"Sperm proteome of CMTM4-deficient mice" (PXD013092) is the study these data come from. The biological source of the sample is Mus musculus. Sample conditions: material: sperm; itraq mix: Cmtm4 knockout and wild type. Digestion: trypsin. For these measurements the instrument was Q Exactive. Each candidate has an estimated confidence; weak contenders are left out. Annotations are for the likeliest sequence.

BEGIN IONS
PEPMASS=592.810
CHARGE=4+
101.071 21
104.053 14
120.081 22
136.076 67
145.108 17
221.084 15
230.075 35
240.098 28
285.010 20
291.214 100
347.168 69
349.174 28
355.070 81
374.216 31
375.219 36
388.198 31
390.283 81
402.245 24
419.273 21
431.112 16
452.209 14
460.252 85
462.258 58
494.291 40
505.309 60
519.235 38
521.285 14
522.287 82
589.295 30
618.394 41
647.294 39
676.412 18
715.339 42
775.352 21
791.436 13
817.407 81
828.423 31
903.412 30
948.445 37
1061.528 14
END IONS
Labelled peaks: immonium Q = 101.071, immonium M = 104.053, intact tag = 145.108, y1 = 291.214, y2-17 = 402.245, y2 = 419.273, b4 = 589.295, y5 = 676.412, y6 = 791.436, b6 = 817.407, b7 = 948.445, b8 = 1061.528
Possible peptides:
  [iTRAQ4plex]-SLEDIDMLLTSGSADGSLQK[iTRAQ4plex] | good
Formula: C94[13C]6H170N24[15N]2O37S
Calculated mass: 2367.2083 Da
Share of listed intensity explained: 25%
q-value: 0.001
Protein: Outer dynein arm-docking complex subunit 4 (Odad4, Q9D4B2)
Protein positions: 275-294
Protein's organism: Mus musculus
Residues the ladder does not order: S1-D4, I5-D6, L9-A14, G16-L18